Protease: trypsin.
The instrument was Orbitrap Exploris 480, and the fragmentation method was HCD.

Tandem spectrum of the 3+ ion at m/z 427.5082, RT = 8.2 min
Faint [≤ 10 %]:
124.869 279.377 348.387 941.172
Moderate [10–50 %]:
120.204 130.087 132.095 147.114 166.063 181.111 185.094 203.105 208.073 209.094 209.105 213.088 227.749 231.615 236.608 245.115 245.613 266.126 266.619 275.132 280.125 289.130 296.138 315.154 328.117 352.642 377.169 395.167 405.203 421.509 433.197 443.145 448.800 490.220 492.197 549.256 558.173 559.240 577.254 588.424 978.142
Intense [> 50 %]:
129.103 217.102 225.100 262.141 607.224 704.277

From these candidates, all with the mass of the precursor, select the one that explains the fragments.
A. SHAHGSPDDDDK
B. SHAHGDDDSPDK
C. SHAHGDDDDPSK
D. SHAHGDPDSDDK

A fits best. Compare the matched b and y ions: 16 for A, 8 for B, 7 for C and 9 for D.

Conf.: 99%
Matched peaks: 129.10 y1-H2O | 130.09 y1-NH3 | 147.11 y1 | 181.11 HA-CO internal | 185.09 SP internal | 209.11 HA internal | 213.09 PD internal | 217.10 b4²⁺ | 225.10 b2 | 236.61 b5-H2O²⁺ | 245.12 y2-NH3 | 245.61 b5²⁺ | 262.14 y2 | 266.13 AHG internal | 280.13 b6-H2O²⁺ | 289.13 b6²⁺ | 296.14 b3 | 328.12 PDD internal | 352.64 y6²⁺ | 377.17 y3 | 395.17 b8²⁺ | 405.20 a4 | 421.51 parent-H2O³⁺ | 433.20 b4 | 443.15 PDDD internal | 490.22 b5 | 492.20 y4 | 549.26 a6 | 558.17 PDDDD internal | 559.24 b6-H2O | 577.25 b6 | 607.22 y5 | 704.28 y6